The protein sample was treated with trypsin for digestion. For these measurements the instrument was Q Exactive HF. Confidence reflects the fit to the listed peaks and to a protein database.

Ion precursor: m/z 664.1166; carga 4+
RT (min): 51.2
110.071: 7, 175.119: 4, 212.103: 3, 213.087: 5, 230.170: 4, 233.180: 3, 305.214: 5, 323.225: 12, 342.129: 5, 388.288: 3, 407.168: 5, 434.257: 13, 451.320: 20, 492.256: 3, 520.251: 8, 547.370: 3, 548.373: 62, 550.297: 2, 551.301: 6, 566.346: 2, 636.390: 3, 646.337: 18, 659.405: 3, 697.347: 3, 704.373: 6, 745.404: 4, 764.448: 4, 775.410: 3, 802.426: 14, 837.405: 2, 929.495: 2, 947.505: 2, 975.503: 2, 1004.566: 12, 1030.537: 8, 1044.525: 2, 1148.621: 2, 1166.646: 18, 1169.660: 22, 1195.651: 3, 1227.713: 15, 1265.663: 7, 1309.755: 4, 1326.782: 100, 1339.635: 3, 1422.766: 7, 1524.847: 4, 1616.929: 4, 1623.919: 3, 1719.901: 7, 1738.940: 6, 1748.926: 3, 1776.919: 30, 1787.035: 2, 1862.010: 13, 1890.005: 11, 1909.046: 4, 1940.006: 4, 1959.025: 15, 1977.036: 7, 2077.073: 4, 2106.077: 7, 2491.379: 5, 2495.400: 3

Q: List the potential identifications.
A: (+304.21)-EPDVGLDVHRPAEGLSEPK(+304.21) - high

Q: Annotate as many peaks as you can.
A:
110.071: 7 imm H, 175.119: 4 none, 212.103: 3 none, 213.087: 5 int PD, 230.170: 4 none, 233.180: 3 none, 305.214: 5 intact tag, 323.225: 12 none, 342.129: 5 none, 388.288: 3 none, 407.168: 5 none, 434.257: 13 b1, 451.320: 20 y1, 492.256: 3 none, 520.251: 8 none, 547.370: 3 none, 548.373: 62 y2, 550.297: 2 none, 551.301: 6 none, 566.346: 2 none, 636.390: 3 none, 646.337: 18 b3, 659.405: 3 y3-H2O, 697.347: 3 none, 704.373: 6 none, 745.404: 4 b4, 764.448: 4 y4, 775.410: 3 none, 802.426: 14 b5, 837.405: 2 none, 929.495: 2 none, 947.505: 2 none, 975.503: 2 none, 1004.566: 12 y16++, 1030.537: 8 b7, 1044.525: 2 none, 1148.621: 2 none, 1166.646: 18 none, 1169.660: 22 none, 1195.651: 3 none, 1227.713: 15 none, 1265.663: 7 none, 1309.755: 4 none, 1326.782: 100 none, 1339.635: 3 none, 1422.766: 7 b10, 1524.847: 4 y11, 1616.929: 4 none, 1623.919: 3 y12, 1719.901: 7 b13, 1738.940: 6 y13, 1748.926: 3 a14, 1776.919: 30 b14, 1787.035: 2 none, 1862.010: 13 a15, 1890.005: 11 b15, 1909.046: 4 y15, 1940.006: 4 none, 1959.025: 15 b16-H2O, 1977.036: 7 b16, 2077.073: 4 none, 2106.077: 7 b17, 2491.379: 5 none, 2495.400: 3 none

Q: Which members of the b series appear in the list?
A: b1, b3, b4, b5, b7, b10, b13, b14, b15, b16 and b17.

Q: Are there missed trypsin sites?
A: Missed sites: 0.

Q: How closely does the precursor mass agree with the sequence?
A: theoretical_mz=664.1165; error=+0.2 ppm.